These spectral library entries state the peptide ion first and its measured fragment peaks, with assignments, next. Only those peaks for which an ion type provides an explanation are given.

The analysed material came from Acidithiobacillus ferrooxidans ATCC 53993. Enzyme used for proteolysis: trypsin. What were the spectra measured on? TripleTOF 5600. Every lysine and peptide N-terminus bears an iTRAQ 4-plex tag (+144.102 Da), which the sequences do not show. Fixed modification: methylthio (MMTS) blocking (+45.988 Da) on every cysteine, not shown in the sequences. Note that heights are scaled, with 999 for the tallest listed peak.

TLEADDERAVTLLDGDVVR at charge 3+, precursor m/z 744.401
BEGIN PEAKS
• 246.156   226 <b1>
• 373.257   459 <y3>
• 545.296   999 <y5>
• 559.308   244 <b4>
• 773.405   231 <y7>
• 789.374   437 <b6>
• 886.490   305 <y8>
• 987.545   387 <y9>
• 1057.507   270 <b8-NH3>
• 1086.603   309 <y10>
• 1157.646   433 <y11>
• 1442.784   465 <y13>
• 1858.888   227 <b16>
END PEAKS
Reliability: 90%

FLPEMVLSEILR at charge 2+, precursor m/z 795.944
BEGIN PEAKS
• 120.083   58 <Imm-F>
• 175.121   83 <y1>
• 264.185   117 <a1>
• 292.180   214 <b1>
• 358.143   115 <PEM internal>
• 405.259   79 <b2>
• 570.292   68 <PEMVL internal>
• 617.357   70 <y5>
• 631.356   75 <b4>
• 730.440   86 <y6>
• 762.395   69 <b5>
• 829.510   75 <y7>
• 861.461   51 <b6>
• 960.545   164 <y8>
• 1089.599   110 <y9>
• 1168.630   63 <y10-H2O>
• 1186.640   999 <y10>
• 1299.717   244 <y11>
• 1590.896   130 <prec>
END PEAKS
Reliability: 99%

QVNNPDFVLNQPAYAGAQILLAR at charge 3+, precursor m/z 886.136
BEGIN PEAKS
• 120.079   154 <Imm-F>
• 273.167   162 <b1>
• 486.277   262 <b3>
• 600.314   600 <b4>
• 812.394   616 <b6>
• 841.516   363 <y8>
• 912.554   395 <y9>
• 959.465   498 <b7>
• 1040.508   189 <b8-H2O>
• 1058.532   402 <b8>
• 1075.609   326 <y10>
• 1146.658   243 <y11>
• 1243.693   999 <y12>
END PEAKS
Reliability: 99%

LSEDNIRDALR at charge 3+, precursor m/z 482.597
BEGIN PEAKS
• 175.121   668 <y1>
• 230.200   253 <a1>
• 258.196   423 <b1>
• 359.239   830 <y3>
• 474.269   999 <b3>
• 542.288   220 <y9-H2O^2>
• 589.293   645 <b4>
• 613.341   663 <y5-NH3>
• 703.330   475 <b5>
• 726.420   346 <y6-NH3>
• 840.469   263 <y7-NH3>
• 857.503   571 <y7>
• 955.493   357 <b7-NH3>
• 1171.569   335 <y10-NH3>
• 1445.777   695 <prec>
END PEAKS
Reliability: 99%